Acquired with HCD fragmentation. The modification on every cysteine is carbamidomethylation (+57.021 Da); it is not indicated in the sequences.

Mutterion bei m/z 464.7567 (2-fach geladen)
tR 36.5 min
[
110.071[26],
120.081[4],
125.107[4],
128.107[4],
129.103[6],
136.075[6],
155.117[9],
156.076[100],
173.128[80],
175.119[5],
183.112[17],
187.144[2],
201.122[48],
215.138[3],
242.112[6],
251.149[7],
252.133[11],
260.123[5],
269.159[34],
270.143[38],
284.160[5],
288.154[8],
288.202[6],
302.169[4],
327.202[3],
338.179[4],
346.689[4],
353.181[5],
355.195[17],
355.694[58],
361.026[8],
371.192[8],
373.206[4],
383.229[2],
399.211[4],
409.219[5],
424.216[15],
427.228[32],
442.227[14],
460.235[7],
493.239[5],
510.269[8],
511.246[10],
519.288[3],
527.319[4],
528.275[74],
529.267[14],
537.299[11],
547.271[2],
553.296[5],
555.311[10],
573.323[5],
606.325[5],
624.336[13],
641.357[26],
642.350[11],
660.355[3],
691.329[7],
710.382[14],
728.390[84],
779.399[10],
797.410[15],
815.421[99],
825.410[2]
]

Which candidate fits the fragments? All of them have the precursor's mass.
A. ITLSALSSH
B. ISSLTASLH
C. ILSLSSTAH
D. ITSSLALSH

ISSLTASLH (B). Tally of matched b and y ions: 3 for A, 11 for B, 2 for C and 6 for D.

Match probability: 99%
Fragment assignments: 110.071 [immonium H]; 156.076 [y1+]; 173.128 [a2+]; 183.112 [b2-H2O+]; 187.144 [int(LT-CO)]; 201.122 [b2+]; 215.138 [int(LT)]; 242.112 [int(TAS-H2O)]; 251.149 [y2-H2O+]; 260.123 [int(TAS)]; 269.159 [y2+]; 270.143 [b3-H2O+]; 284.160 [int(SLT-H2O)]; 288.154 [b3+]; 302.169 [int(SLT)]; 338.179 [y3-H2O+]; 355.694 [y7-H2O++]; 373.206 [int(SLTA)]; 383.229 [b4-H2O+]; 399.211 [y8-H2O++]; 409.219 [y4-H2O+]; 427.228 [y4+]; 510.269 [y5-H2O+]; 528.275 [y5+]; 555.311 [b6-H2O+]; 573.323 [b6+]; 641.357 [y6+]; 660.355 [b7+]; 710.382 [y7-H2O+]; 728.390 [y7+]; 797.410 [y8-H2O+]; 815.421 [y8+]